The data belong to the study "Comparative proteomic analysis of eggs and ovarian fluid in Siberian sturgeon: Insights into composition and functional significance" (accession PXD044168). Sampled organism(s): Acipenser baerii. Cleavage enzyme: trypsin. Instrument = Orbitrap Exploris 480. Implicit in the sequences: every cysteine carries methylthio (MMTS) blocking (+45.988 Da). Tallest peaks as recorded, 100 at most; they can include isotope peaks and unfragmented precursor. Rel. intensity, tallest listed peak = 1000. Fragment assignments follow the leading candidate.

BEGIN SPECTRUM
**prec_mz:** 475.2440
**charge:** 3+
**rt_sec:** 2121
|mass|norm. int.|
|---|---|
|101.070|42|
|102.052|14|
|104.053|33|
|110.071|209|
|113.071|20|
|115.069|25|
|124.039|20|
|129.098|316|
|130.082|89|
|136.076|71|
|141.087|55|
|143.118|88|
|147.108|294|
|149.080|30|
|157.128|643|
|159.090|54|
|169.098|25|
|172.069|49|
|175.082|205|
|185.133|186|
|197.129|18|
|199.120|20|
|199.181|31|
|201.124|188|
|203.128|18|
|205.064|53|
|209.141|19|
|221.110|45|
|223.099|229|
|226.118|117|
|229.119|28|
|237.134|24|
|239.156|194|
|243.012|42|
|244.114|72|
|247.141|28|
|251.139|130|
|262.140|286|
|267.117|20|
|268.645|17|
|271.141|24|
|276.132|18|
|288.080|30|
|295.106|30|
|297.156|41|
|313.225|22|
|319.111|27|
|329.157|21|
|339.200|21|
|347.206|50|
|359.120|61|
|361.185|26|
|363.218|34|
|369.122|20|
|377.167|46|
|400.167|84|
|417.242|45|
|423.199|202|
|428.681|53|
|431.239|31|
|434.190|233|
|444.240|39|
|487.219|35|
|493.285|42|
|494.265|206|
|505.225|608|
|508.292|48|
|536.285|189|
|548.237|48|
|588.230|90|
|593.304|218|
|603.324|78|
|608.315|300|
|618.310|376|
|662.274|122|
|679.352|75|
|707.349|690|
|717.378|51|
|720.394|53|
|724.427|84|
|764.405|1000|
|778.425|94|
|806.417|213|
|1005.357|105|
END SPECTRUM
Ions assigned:
- 110.071: imm(H)
- 244.114: y5-H2O^2+
- 262.140: y2
- 268.645: b5^2+
- 271.141: int. GNV
- 297.156: b6^2+
- 359.120: int. AGDD
- 377.167: y3
- 423.199: b4
- 434.190: y4
- 487.219: y5-H2O
- 505.225: y5
- 508.292: a5
- 536.285: b5
- 593.304: b6
- 618.310: y6
- 679.352: a7
- 707.349: b7
- 717.378: y7
- 778.425: a8
- 806.417: b8
Best hit: HIGDLGNVIAGDDK
P(correct): 0.99
Other candidates: -
PTMs: none; Chemical formula: C60H98N18O22; Matched intensity: 38%; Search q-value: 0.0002; Residues the ladder does not order: H1-D4, D13-K14